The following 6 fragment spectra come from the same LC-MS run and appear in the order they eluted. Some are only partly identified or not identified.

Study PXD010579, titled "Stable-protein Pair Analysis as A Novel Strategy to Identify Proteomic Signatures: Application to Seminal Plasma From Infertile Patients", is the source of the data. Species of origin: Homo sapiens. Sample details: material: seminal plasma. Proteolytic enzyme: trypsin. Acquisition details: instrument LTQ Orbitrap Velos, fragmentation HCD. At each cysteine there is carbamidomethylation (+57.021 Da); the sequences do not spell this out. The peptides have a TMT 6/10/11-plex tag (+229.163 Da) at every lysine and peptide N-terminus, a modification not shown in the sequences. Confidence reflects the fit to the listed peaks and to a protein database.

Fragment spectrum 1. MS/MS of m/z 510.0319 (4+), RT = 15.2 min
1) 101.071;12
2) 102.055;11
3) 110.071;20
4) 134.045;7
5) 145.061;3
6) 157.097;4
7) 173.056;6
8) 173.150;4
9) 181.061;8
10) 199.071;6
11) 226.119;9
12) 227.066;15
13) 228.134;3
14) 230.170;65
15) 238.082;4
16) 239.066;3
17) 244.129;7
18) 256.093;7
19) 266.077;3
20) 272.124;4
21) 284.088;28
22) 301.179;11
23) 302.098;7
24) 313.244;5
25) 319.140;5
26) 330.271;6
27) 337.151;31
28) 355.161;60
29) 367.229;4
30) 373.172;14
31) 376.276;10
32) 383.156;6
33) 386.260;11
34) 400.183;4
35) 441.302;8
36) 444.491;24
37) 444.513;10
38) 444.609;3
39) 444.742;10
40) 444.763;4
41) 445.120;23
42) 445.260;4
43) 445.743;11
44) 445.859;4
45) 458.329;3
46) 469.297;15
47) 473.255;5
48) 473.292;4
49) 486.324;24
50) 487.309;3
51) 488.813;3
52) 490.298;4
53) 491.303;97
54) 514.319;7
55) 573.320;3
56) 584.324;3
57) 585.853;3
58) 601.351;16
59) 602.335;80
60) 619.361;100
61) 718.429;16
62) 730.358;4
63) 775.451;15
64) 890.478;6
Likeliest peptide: QDQEHGHKENK [0.99]
Peaks accounted for:
1) 101.071;12 "immonium Q"
2) 102.055;11 "immonium E"
3) 110.071;20 "immonium H"
4) 134.045;7 "unassigned"
5) 145.061;3 "unassigned"
6) 157.097;4 "unassigned"
7) 173.056;6 "unassigned"
8) 173.150;4 "unassigned"
9) 181.061;8 "unassigned"
10) 199.071;6 "unassigned"
11) 226.119;9 "unassigned"
12) 227.066;15 "unassigned"
13) 228.134;3 "unassigned"
14) 230.170;65 "whole tag"
15) 238.082;4 "unassigned"
16) 239.066;3 "unassigned"
17) 244.129;7 "unassigned"
18) 256.093;7 "unassigned"
19) 266.077;3 "unassigned"
20) 272.124;4 "unassigned"
21) 284.088;28 "unassigned"
22) 301.179;11 "y3-H2O^2"
23) 302.098;7 "unassigned"
24) 313.244;5 "unassigned"
25) 319.140;5 "unassigned"
26) 330.271;6 "unassigned"
27) 337.151;31 "unassigned"
28) 355.161;60 "unassigned"
29) 367.229;4 "unassigned"
30) 373.172;14 "unassigned"
31) 376.276;10 "y1"
32) 383.156;6 "unassigned"
33) 386.260;11 "unassigned"
34) 400.183;4 "unassigned"
35) 441.302;8 "unassigned"
36) 444.491;24 "unassigned"
37) 444.513;10 "unassigned"
38) 444.609;3 "unassigned"
39) 444.742;10 "unassigned"
40) 444.763;4 "unassigned"
41) 445.120;23 "unassigned"
42) 445.260;4 "a2"
43) 445.743;11 "unassigned"
44) 445.859;4 "unassigned"
45) 458.329;3 "unassigned"
46) 469.297;15 "unassigned"
47) 473.255;5 "b2"
48) 473.292;4 "y2-NH3"
49) 486.324;24 "unassigned"
50) 487.309;3 "unassigned"
51) 488.813;3 "y4^2"
52) 490.298;4 "unassigned"
53) 491.303;97 "unassigned"
54) 514.319;7 "unassigned"
55) 573.320;3 "a3"
56) 584.324;3 "unassigned"
57) 585.853;3 "y6^2"
58) 601.351;16 "y3-H2O"
59) 602.335;80 "y3-NH3"
60) 619.361;100 "y3"
61) 718.429;16 "unassigned"
62) 730.358;4 "b4"
63) 775.451;15 "unassigned"
64) 890.478;6 "unassigned"

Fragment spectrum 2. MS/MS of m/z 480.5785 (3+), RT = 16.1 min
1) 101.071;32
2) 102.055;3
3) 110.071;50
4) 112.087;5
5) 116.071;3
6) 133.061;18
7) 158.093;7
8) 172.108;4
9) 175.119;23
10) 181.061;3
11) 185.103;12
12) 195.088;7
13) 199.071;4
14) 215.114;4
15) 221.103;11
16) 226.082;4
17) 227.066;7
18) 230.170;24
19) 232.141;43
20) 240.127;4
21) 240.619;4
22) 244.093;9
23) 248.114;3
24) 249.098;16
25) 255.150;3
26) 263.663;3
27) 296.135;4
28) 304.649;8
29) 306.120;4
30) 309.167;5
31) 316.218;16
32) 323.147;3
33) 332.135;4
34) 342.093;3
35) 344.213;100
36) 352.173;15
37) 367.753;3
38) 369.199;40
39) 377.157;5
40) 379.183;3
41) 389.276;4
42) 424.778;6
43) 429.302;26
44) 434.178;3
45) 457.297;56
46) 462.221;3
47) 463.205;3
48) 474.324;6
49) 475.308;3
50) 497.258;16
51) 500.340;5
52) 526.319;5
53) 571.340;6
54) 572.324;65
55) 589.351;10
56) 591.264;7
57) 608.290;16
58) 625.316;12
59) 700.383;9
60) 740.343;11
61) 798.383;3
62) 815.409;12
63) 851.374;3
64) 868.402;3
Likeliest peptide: NLN(+0.98)QDQQHGR [0.99]
Peaks accounted for:
1) 101.071;32 "immonium Q"
2) 102.055;3 "unassigned"
3) 110.071;50 "immonium H"
4) 112.087;5 "immonium R-NH3"
5) 116.071;3 "unassigned"
6) 133.061;18 "unassigned"
7) 158.093;7 "y1-NH3"
8) 172.108;4 "unassigned"
9) 175.119;23 "y1"
10) 181.061;3 "unassigned"
11) 185.103;12 "y3^2"
12) 195.088;7 "HG internal"
13) 199.071;4 "unassigned"
14) 215.114;4 "y2-NH3"
15) 221.103;11 "unassigned"
16) 226.082;4 "unassigned"
17) 227.066;7 "unassigned"
18) 230.170;24 "whole tag"
19) 232.141;43 "y2"
20) 240.127;4 "unassigned"
21) 240.619;4 "y4-NH3^2"
22) 244.093;9 "N(+0.98)Q internal"
23) 248.114;3 "unassigned"
24) 249.098;16 "unassigned"
25) 255.150;3 "unassigned"
26) 263.663;3 "unassigned"
27) 296.135;4 "unassigned"
28) 304.649;8 "y5-NH3^2"
29) 306.120;4 "unassigned"
30) 309.167;5 "unassigned"
31) 316.218;16 "a1"
32) 323.147;3 "QHG internal"
33) 332.135;4 "unassigned"
34) 342.093;3 "unassigned"
35) 344.213;100 "b1"
36) 352.173;15 "y3-NH3"
37) 367.753;3 "unassigned"
38) 369.199;40 "y3"
39) 377.157;5 "unassigned"
40) 379.183;3 "unassigned"
41) 389.276;4 "unassigned"
42) 424.778;6 "unassigned"
43) 429.302;26 "a2"
44) 434.178;3 "unassigned"
45) 457.297;56 "b2"
46) 462.221;3 "unassigned"
47) 463.205;3 "unassigned"
48) 474.324;6 "unassigned"
49) 475.308;3 "unassigned"
50) 497.258;16 "y4"
51) 500.340;5 "unassigned"
52) 526.319;5 "unassigned"
53) 571.340;6 "unassigned"
54) 572.324;65 "b3"
55) 589.351;10 "unassigned"
56) 591.264;7 "unassigned"
57) 608.290;16 "y5-NH3"
58) 625.316;12 "y5"
59) 700.383;9 "b4"
60) 740.343;11 "y6"
61) 798.383;3 "b5-NH3"
62) 815.409;12 "b5"
63) 851.374;3 "y7-NH3"
64) 868.402;3 "y7"

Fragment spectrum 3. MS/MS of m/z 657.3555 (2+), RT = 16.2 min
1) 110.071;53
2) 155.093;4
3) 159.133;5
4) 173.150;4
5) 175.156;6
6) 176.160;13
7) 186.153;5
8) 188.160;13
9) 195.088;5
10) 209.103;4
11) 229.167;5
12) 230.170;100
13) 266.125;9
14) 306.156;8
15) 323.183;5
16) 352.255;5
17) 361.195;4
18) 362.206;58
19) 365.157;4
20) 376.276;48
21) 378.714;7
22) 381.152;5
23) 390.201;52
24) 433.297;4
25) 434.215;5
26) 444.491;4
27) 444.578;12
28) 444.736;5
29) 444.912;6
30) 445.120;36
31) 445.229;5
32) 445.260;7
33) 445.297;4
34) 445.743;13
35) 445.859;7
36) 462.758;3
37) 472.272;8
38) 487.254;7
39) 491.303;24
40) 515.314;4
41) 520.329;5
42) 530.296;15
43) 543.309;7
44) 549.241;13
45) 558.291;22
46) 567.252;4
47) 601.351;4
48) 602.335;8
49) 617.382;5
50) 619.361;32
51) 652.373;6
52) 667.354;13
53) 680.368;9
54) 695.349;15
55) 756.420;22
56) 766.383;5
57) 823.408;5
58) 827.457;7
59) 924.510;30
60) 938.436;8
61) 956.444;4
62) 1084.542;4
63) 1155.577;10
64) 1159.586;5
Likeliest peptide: CPAHQDK [0.99]
Peaks accounted for:
1) 110.071;53 "immonium H"
2) 155.093;4 "unassigned"
3) 159.133;5 "unassigned"
4) 173.150;4 "unassigned"
5) 175.156;6 "unassigned"
6) 176.160;13 "unassigned"
7) 186.153;5 "unassigned"
8) 188.160;13 "unassigned"
9) 195.088;5 "unassigned"
10) 209.103;4 "AH internal"
11) 229.167;5 "unassigned"
12) 230.170;100 "whole tag"
13) 266.125;9 "HQ internal"
14) 306.156;8 "PAH internal"
15) 323.183;5 "unassigned"
16) 352.255;5 "unassigned"
17) 361.195;4 "unassigned"
18) 362.206;58 "a1"
19) 365.157;4 "unassigned"
20) 376.276;48 "y1"
21) 378.714;7 "y4^2"
22) 381.152;5 "HQD internal"
23) 390.201;52 "b1"
24) 433.297;4 "unassigned"
25) 434.215;5 "PAHQ internal"
26) 444.491;4 "unassigned"
27) 444.578;12 "unassigned"
28) 444.736;5 "unassigned"
29) 444.912;6 "unassigned"
30) 445.120;36 "unassigned"
31) 445.229;5 "unassigned"
32) 445.260;7 "unassigned"
33) 445.297;4 "unassigned"
34) 445.743;13 "unassigned"
35) 445.859;7 "unassigned"
36) 462.758;3 "y6^2"
37) 472.272;8 "unassigned"
38) 487.254;7 "b2"
39) 491.303;24 "y2"
40) 515.314;4 "unassigned"
41) 520.329;5 "unassigned"
42) 530.296;15 "a3"
43) 543.309;7 "unassigned"
44) 549.241;13 "PAHQD internal"
45) 558.291;22 "b3"
46) 567.252;4 "unassigned"
47) 601.351;4 "y3-H2O"
48) 602.335;8 "y3-NH3"
49) 617.382;5 "unassigned"
50) 619.361;32 "y3"
51) 652.373;6 "unassigned"
52) 667.354;13 "a4"
53) 680.368;9 "unassigned"
54) 695.349;15 "b4"
55) 756.420;22 "y4"
56) 766.383;5 "unassigned"
57) 823.408;5 "b5"
58) 827.457;7 "y5"
59) 924.510;30 "y6"
60) 938.436;8 "b6"
61) 956.444;4 "unassigned"
62) 1084.542;4 "unassigned"
63) 1155.577;10 "unassigned"
64) 1159.586;5 "unassigned"

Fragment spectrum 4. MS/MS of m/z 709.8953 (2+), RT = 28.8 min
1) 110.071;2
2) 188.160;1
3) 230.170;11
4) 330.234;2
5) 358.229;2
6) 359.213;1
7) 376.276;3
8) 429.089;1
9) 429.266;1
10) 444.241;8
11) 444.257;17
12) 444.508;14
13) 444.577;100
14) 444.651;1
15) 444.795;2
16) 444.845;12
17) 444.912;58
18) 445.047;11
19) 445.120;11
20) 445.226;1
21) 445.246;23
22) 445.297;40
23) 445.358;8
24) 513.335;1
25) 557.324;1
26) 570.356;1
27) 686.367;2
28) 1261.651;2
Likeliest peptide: QAQEYGHK [0.90]
Peaks accounted for:
1) 110.071;2 "immonium H"
2) 188.160;1 "unassigned"
3) 230.170;11 "whole tag"
4) 330.234;2 "a1"
5) 358.229;2 "b1"
6) 359.213;1 "unassigned"
7) 376.276;3 "y1"
8) 429.089;1 "unassigned"
9) 429.266;1 "b2"
10) 444.241;8 "unassigned"
11) 444.257;17 "unassigned"
12) 444.508;14 "unassigned"
13) 444.577;100 "unassigned"
14) 444.651;1 "unassigned"
15) 444.795;2 "unassigned"
16) 444.845;12 "unassigned"
17) 444.912;58 "unassigned"
18) 445.047;11 "unassigned"
19) 445.120;11 "unassigned"
20) 445.226;1 "unassigned"
21) 445.246;23 "unassigned"
22) 445.297;40 "unassigned"
23) 445.358;8 "unassigned"
24) 513.335;1 "y2"
25) 557.324;1 "b3"
26) 570.356;1 "y3"
27) 686.367;2 "b4"
28) 1261.651;2 "unassigned"

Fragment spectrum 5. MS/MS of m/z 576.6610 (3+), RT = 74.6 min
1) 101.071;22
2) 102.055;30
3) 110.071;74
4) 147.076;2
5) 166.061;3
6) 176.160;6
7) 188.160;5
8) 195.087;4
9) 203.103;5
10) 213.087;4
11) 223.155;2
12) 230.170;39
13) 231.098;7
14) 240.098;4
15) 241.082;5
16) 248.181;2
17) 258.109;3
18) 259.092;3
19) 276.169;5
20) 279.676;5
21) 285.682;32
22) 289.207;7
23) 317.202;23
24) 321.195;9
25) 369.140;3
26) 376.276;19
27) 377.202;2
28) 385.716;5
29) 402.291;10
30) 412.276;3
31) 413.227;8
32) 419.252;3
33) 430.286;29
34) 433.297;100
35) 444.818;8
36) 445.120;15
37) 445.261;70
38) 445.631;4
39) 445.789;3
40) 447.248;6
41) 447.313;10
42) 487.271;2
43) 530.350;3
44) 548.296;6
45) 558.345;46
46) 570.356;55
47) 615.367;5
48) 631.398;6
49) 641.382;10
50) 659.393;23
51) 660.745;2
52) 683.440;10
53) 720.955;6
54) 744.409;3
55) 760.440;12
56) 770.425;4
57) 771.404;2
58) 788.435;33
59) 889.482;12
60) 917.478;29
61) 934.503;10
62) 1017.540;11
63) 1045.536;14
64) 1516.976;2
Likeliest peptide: SIQTEEQIHGK [0.99]
Peaks accounted for:
1) 101.071;22 "immonium Q"
2) 102.055;30 "immonium E"
3) 110.071;74 "immonium H"
4) 147.076;2 "unassigned"
5) 166.061;3 "unassigned"
6) 176.160;6 "unassigned"
7) 188.160;5 "unassigned"
8) 195.087;4 "HG internal"
9) 203.103;5 "TE-CO internal"
10) 213.087;4 "TE-H2O internal"
11) 223.155;2 "unassigned"
12) 230.170;39 "whole tag"
13) 231.098;7 "TE internal"
14) 240.098;4 "EQ-H2O internal"
15) 241.082;5 "EE-H2O internal"
16) 248.181;2 "unassigned"
17) 258.109;3 "EQ internal"
18) 259.092;3 "EE internal"
19) 276.169;5 "unassigned"
20) 279.676;5 "unassigned"
21) 285.682;32 "y3^2"
22) 289.207;7 "a1"
23) 317.202;23 "b1"
24) 321.195;9 "unassigned"
25) 369.140;3 "unassigned"
26) 376.276;19 "y1"
27) 377.202;2 "unassigned"
28) 385.716;5 "unassigned"
29) 402.291;10 "a2"
30) 412.276;3 "b2-H2O"
31) 413.227;8 "unassigned"
32) 419.252;3 "unassigned"
33) 430.286;29 "b2"
34) 433.297;100 "y2"
35) 444.818;8 "unassigned"
36) 445.120;15 "unassigned"
37) 445.261;70 "unassigned"
38) 445.631;4 "unassigned"
39) 445.789;3 "unassigned"
40) 447.248;6 "unassigned"
41) 447.313;10 "unassigned"
42) 487.271;2 "unassigned"
43) 530.350;3 "a3"
44) 548.296;6 "unassigned"
45) 558.345;46 "b3"
46) 570.356;55 "y3"
47) 615.367;5 "unassigned"
48) 631.398;6 "a4"
49) 641.382;10 "b4-H2O"
50) 659.393;23 "b4"
51) 660.745;2 "unassigned"
52) 683.440;10 "y4"
53) 720.955;6 "unassigned"
54) 744.409;3 "unassigned"
55) 760.440;12 "a5"
56) 770.425;4 "b5-H2O"
57) 771.404;2 "b5-NH3"
58) 788.435;33 "b5"
59) 889.482;12 "a6"
60) 917.478;29 "b6"
61) 934.503;10 "unassigned"
62) 1017.540;11 "a7"
63) 1045.536;14 "b7"
64) 1516.976;2 "unassigned"

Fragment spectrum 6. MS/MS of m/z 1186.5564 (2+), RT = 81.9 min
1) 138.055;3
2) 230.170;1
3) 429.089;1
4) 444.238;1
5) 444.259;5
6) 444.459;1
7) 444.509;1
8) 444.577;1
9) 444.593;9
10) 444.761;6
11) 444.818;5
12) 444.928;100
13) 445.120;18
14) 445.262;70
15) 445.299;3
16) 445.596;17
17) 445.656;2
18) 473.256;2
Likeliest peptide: GGEPSPEGTTGQSYNQYSQR [0.60]; something else [0.40]
Peaks accounted for:
1) 138.055;3 "unassigned"
2) 230.170;1 "whole tag"
3) 429.089;1 "unassigned"
4) 444.238;1 "unassigned"
5) 444.259;5 "unassigned"
6) 444.459;1 "unassigned"
7) 444.509;1 "unassigned"
8) 444.577;1 "unassigned"
9) 444.593;9 "unassigned"
10) 444.761;6 "unassigned"
11) 444.818;5 "unassigned"
12) 444.928;100 "unassigned"
13) 445.120;18 "unassigned"
14) 445.262;70 "a3"
15) 445.299;3 "unassigned"
16) 445.596;17 "unassigned"
17) 445.656;2 "unassigned"
18) 473.256;2 "b3"